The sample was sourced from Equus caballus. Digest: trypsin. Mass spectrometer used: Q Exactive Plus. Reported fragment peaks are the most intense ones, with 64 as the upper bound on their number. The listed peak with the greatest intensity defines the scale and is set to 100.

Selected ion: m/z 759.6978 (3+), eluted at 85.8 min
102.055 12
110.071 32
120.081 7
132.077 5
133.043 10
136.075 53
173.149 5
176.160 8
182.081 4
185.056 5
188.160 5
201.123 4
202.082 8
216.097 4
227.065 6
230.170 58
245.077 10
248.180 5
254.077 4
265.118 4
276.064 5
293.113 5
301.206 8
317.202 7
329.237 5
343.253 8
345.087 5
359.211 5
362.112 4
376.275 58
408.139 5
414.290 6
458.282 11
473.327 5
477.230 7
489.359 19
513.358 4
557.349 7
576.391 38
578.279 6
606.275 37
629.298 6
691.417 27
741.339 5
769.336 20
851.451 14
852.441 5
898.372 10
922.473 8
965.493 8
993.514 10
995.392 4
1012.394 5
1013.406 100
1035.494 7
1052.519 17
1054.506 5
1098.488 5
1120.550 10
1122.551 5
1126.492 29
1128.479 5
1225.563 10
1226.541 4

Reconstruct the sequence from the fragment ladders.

The neutral mass is 2276.072 Da for the 3+ precursor at m/z 759.6978.

y ions in order from the C-terminus, measured from water plus a proton (19.018):
y1 376.275: +357.257 = K(+229.16)
y2 489.359: +113.084 = L/I
y3 576.391: +87.032 = S
y4 691.417: +115.026 = D
y5 851.451: +160.034 = C(+57.02)
y6 965.493: +114.042 = N
y7 1052.519: +87.026 = S
Spacing between the final y ion and MH+: 1224.56 = residues left unassigned

b series, read from the N-terminus, beginning at a proton (1.007):
b1 317.202: +316.195 = S with the terminal +229.16
b2 477.230: +160.028 = C(+57.02)
b3 606.275: +129.045 = E
b4 769.336: +163.061 = Y
b5 898.372: +129.036 = E
b6 1013.406: +115.034 = D
b7 1126.492: +113.086 = L/I
b8 1225.563: +99.071 = V

The peptide (+229.16)-SC(+57.02)EYEDLVSNC(+57.02)DSLK(+229.16) is the match, with a theoretical mass of 2276.071 Da. The steps do not tell L from I, so the letters chosen there are not shown by the ladders.

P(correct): 99%
Peak annotations: 1013.41 b6, 376.28 y1, 230.17 intact tag, 136.08 imm Y, 576.39 y3, 606.28 b3, 1126.49 b7, 691.42 y4, 769.34 b4, 489.36 y2, 1052.52 y7, 851.45 y5, 102.06 imm E, 898.37 b5, 1225.56 b8, 133.04 imm C(cam), 245.08 internal ED, 965.49 y6, 202.08 internal SN, 1035.49 y7-NH3, 317.20 b1, 477.23 b2, 227.07 internal ED-H2O, 578.28 a3, 276.06 internal C(+57.02)D, 408.14 internal YED, 293.11 internal EY, 1098.49 a7, 741.34 a4, 265.12 internal EY-CO, 995.39 b6-H2O, 201.12 internal SL, 362.11 internal SNC(+57.02)